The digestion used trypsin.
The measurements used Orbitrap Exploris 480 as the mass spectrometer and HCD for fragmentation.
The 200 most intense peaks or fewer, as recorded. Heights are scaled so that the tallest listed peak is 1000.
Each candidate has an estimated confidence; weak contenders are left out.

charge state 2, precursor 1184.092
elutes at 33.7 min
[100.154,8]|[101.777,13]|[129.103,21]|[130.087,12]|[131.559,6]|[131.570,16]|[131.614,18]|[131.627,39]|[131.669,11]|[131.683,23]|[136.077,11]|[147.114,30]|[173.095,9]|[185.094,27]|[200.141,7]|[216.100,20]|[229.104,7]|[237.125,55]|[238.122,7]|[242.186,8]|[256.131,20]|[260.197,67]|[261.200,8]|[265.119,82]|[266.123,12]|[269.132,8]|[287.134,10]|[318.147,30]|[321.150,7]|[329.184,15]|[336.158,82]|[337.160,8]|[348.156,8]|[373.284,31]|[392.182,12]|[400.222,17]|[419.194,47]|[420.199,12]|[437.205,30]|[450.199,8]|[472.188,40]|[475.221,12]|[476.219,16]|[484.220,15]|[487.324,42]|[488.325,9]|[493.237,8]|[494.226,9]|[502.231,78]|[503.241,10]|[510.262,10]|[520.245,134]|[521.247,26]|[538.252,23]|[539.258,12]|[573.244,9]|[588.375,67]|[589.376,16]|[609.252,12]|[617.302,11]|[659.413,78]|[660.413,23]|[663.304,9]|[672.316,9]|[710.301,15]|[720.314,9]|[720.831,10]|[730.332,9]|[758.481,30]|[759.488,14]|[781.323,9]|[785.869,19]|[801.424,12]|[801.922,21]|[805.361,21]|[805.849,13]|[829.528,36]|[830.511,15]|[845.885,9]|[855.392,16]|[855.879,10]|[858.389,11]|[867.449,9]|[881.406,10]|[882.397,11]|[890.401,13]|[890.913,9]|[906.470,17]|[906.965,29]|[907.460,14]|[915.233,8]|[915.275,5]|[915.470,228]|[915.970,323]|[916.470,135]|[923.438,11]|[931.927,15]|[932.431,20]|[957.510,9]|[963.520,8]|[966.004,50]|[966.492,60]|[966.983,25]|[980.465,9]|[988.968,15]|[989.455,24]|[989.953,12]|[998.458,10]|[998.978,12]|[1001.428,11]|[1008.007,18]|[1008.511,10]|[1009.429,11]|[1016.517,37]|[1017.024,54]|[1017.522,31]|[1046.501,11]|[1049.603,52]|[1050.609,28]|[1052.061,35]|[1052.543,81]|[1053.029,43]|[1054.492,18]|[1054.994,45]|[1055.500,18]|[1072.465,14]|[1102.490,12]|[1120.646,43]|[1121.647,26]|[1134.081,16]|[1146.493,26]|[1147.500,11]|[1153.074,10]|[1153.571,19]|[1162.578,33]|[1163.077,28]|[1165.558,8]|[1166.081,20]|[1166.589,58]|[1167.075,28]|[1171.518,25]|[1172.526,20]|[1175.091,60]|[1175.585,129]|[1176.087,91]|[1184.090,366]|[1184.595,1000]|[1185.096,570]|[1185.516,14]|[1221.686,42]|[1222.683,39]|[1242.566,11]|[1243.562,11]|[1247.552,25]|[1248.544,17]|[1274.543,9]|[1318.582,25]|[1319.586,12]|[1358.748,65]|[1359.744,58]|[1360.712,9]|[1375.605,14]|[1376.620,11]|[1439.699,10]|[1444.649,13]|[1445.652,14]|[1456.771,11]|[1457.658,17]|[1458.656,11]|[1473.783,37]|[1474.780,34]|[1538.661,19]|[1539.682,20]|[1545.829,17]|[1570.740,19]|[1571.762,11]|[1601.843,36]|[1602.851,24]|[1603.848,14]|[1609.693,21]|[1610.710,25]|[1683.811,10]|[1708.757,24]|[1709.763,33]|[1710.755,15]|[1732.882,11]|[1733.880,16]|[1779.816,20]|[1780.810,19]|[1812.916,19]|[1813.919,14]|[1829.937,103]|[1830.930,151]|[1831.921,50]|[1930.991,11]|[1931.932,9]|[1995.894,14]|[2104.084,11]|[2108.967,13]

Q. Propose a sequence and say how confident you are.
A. TYATTPMGADHTAGYAVATNILK (confidence 0.99)

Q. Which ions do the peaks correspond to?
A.
129.103 y1-H2O+
130.087 y1-NH3+
136.077 immonium Y
147.114 y1+
173.095 int AT
216.100 int TN
229.104 int PM
237.125 a2+
242.186 y2-H2O+
260.197 y2+
261.200 y2+ isotope
265.119 b2+
266.123 b2+ isotope
287.134 int ATN
318.147 b3-H2O+
329.184 int TNI
336.158 b3+
337.160 b3+ isotope
373.284 y3+
400.222 int ATNI
419.194 b4-H2O+
420.199 b4-H2O+ isotope
437.205 b4+
472.188 int PMGAD
487.324 y4+
488.325 y4+ isotope
510.262 a5+
520.245 b5-H2O+
521.247 b5-H2O+ isotope
538.252 b5+
539.258 b5+ isotope
588.375 y5+
589.376 y5+ isotope
609.252 int PMGADH
617.302 b6-H2O+
659.413 y6+
660.413 y6+ isotope
758.481 y7+
759.488 y7+ isotope
801.424 y16++
801.922 y16++ isotope
805.361 b16++
829.528 y8+
845.885 b17-H2O++
881.406 b18-H2O++
890.401 b18++
906.470 y18-H2O++
906.965 y18-NH3++
907.460 y18-NH3++ isotope
915.470 y18++
915.970 y18++ isotope
916.470 y18++ 2nd isotope
931.927 b19-H2O++
932.431 b19-H2O++ isotope
966.004 y19++
988.968 b20-H2O++
989.455 b20-NH3++
989.953 b20-NH3++ isotope
1008.007 y20-NH3++
1008.511 y20-NH3++ isotope
1009.429 b10+
1016.517 y20++
1017.024 y20++ isotope
1017.522 y20++ 2nd isotope
1049.603 y10+
1050.609 y10+ isotope
1054.492 b21++
1054.994 b21++ isotope
1055.500 b21++ 2nd isotope
1120.646 y11+
1121.647 y11+ isotope
1146.493 b11+
1147.500 b11+ isotope
1175.091 parent-H2O++
1175.585 parent-NH3++
1176.087 parent-NH3++ isotope
1184.090 parent++
1184.595 parent++ isotope
1185.096 parent++ 2nd isotope
1221.686 y12+
1222.683 y12+ isotope
1247.552 b12+
1318.582 b13+
1319.586 b13+ isotope
1358.748 y13+
1359.744 y13+ isotope
1375.605 b14+
1376.620 b14+ isotope
1456.771 y14-NH3+
1473.783 y14+
1474.780 y14+ isotope
1538.661 b15+
1601.843 y16+
1602.851 y16+ isotope
1603.848 y16+ 2nd isotope
1609.693 b16+
1610.710 b16+ isotope
1708.757 b17+
1709.763 b17+ isotope
1710.755 b17+ 2nd isotope
1732.882 y17+
1733.880 y17+ isotope
1779.816 b18+
1780.810 b18+ isotope
1812.916 y18-NH3+
1813.919 y18-NH3+ isotope
1829.937 y18+
1830.930 y18+ isotope
1831.921 y18+ 2nd isotope
1930.991 y19+

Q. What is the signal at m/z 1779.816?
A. Identity of m/z 1779.816: b18+ - the first 18 residues (TYATTPMGADHTAGYAVA), charge 1+.

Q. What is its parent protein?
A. Aldehyde ferredoxin oxidoreductase (C3Y92_00790, A0A4V0YQC8, Solidesulfovibrio carbinolicus), residues 431 to 453.

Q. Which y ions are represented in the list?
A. y1, y2, y3, y4, y5, y6, y7, y8, y10, y11, y12, y13, y14, y16, y17, y18, y19 and y20.

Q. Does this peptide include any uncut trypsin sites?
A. The peptide contains none.